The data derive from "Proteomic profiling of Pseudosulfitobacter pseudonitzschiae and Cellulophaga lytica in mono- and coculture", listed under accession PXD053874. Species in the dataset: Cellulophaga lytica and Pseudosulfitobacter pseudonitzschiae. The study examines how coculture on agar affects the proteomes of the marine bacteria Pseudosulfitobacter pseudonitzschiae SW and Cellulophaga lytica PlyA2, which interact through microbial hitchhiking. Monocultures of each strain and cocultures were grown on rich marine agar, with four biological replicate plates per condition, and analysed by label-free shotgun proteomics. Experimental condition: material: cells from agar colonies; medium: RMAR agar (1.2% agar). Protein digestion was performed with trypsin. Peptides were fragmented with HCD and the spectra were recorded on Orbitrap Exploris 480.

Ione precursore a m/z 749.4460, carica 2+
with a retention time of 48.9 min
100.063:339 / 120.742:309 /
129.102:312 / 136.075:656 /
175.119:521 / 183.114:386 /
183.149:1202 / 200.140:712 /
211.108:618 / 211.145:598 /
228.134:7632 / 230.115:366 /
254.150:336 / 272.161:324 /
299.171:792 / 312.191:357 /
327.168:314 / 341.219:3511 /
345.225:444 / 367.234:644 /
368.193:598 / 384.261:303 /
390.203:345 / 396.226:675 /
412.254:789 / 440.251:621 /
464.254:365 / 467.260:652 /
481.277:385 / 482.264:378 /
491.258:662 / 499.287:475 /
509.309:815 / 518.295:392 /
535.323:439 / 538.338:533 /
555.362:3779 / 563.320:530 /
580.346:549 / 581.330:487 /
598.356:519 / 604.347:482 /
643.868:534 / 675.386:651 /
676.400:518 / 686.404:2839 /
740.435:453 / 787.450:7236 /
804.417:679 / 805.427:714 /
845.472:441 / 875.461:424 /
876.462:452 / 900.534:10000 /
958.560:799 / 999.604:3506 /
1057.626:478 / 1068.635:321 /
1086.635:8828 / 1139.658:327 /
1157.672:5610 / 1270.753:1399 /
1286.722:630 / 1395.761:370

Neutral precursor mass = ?
Taking the proton mass 1.00728 off the m/z and then multiplying by 2 gives 1496.877 Da.

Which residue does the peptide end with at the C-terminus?
R = arginine.

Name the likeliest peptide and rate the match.
LNLASVLTMPIGIR, probability 99%

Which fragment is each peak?
m/z 900.53: y8
m/z 1086.64: y10
m/z 228.13: b2
m/z 787.45: y7
m/z 1157.67: y11
m/z 555.36: y5
m/z 341.22: b3
m/z 999.60: y9
m/z 686.40: y6
m/z 1270.75: y12
m/z 183.15: internal-PI-CO
m/z 299.17: internal-NLA
m/z 412.25: b4
m/z 200.14: a2
m/z 211.11: b2-NH3
m/z 211.15: internal-PI
m/z 580.35: b6-H2O
m/z 538.34: y5-NH3
m/z 175.12: y1
m/z 598.36: b6
m/z 581.33: b6-NH3
m/z 499.29: b5
m/z 740.44: p-H2O++
m/z 345.23: y3
m/z 481.28: b5-H2O
m/z 482.26: b5-NH3
m/z 254.15: internal-LAS-H2O
m/z 1139.66: y11-H2O
m/z 272.16: internal-LAS
m/z 384.26: a4

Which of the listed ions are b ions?
b2, b3, b4, b5 and b6.